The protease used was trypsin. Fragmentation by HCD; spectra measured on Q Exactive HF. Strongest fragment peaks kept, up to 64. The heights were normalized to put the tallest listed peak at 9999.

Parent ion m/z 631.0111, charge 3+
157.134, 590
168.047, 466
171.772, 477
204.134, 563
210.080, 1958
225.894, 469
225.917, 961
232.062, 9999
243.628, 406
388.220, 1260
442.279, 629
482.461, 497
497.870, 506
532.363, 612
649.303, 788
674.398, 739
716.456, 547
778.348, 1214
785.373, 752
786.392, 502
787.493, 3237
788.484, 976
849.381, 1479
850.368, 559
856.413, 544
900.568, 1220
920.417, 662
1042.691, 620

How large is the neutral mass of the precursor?
1890.011 Da. Working: subtract the proton mass 1.00728 from the m/z, then multiply by 3.

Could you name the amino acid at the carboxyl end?
K, that is, lysine.

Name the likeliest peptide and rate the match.
LPIHVVGAIAAAENM[Oxidation]PSGK
Confidence in the match: 0.99

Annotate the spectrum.
204.134: y2, 388.220: y4, 649.303: y6, 778.348: y7, 849.381: y8, 920.417: y9, 716.456: b7, 787.493: b8, 900.568: b9

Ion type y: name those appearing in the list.
y2, y4, y6, y7, y8 and y9.

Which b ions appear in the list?
b7, b8 and b9.

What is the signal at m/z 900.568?
mz=900.568; ion=b9; description=the first 9 residues (LPIHVVGAI), charge 1+

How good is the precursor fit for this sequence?
+4.3 ppm, based on a calculated m/z of 631.0084.